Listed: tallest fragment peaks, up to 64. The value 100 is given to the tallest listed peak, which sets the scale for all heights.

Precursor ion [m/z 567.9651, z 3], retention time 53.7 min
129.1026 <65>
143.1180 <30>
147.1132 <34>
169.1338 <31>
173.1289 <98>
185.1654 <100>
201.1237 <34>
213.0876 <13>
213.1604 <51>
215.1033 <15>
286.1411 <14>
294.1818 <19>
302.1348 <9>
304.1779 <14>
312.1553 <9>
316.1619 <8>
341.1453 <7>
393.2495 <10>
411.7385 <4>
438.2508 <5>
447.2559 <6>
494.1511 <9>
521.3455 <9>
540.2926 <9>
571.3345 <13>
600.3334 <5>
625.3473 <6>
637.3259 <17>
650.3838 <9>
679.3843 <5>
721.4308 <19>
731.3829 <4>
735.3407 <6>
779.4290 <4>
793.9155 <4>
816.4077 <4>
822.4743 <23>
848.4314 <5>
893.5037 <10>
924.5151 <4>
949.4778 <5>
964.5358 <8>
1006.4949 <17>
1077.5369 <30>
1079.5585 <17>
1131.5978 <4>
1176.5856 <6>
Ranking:
1) SIIDPVAGTLSNHYSK	confident, 99%
Modified residues: none
Monoisotopic mass: 1700.8733 Da
Precursor mass error: +0.1 ppm
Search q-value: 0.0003
Protein: Splicing factor 3B subunit 3, putative (PF3D7_1234800, Q8I574)
Position in protein: 704-719
Species: Plasmodium falciparum
Neutral mass: 1700.873 Da
Peak assignments:
y1-H2O 129.1026
y1 147.1132
a2 173.1289
b2 201.1237
int DPV 312.1553
b6 625.3473
y12++ 637.3259
y6 735.3407
y7 848.4314
y8 949.4778
y9 1006.4949
y10 1077.5369
y11 1176.5856

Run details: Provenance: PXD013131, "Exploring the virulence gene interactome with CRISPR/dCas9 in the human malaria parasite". This sample is of Plasmodium falciparum 3D7 origin. Recorded for this sample: strain: 3D7. Proteins were subjected to digestion with trypsin. Acquisition details: instrument Q Exactive HF-X, fragmentation HCD.